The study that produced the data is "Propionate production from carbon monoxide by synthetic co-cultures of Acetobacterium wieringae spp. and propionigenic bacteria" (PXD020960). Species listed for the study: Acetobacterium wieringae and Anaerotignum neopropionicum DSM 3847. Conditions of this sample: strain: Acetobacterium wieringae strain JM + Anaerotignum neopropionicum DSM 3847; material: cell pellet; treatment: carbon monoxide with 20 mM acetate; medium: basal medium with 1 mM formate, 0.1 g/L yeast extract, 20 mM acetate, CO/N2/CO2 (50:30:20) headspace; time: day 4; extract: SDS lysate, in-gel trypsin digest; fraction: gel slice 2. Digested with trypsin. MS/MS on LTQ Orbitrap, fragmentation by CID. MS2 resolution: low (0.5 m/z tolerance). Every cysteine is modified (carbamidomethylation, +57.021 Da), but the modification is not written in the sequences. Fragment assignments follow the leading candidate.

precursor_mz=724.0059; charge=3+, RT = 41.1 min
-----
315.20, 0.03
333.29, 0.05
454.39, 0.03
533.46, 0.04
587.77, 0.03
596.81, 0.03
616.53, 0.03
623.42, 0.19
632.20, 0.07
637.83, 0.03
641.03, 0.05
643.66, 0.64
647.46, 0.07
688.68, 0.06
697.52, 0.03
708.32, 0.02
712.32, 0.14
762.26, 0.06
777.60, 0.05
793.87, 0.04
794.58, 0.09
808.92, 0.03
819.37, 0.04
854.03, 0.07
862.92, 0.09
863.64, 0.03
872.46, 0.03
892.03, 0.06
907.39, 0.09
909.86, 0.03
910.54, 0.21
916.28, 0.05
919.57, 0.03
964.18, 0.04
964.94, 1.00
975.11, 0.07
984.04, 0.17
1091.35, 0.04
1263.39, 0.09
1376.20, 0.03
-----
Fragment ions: 333.29 y3+ | 533.46 y5+ | 647.46 y6+ | 794.58 y7+ | 907.39 y8+ | 454.39 y8++ | 964.94 y18++ | 616.53 b7+ | 1263.39 b13+ | 862.92 b17++ | 919.57 b18++ | 984.04 b19++ | 892.03 y16-H2O++ | 623.42 b13-H2O++ | 854.03 b17-H2O++ | 910.54 b18-H2O++ | 975.11 b19-H2O++
Ranked matches:
- LGAGAFVCGEETALM(+15.99)NSIEGK: 90%
Molecular formula: C91H148N24O33S2; Backbone bonds with an ion: 9 of 20; Neutral mass: 2168.996 Da; Residues whose order the peaks leave open: L1-A3, G4-V7, C8-A13, G20-K21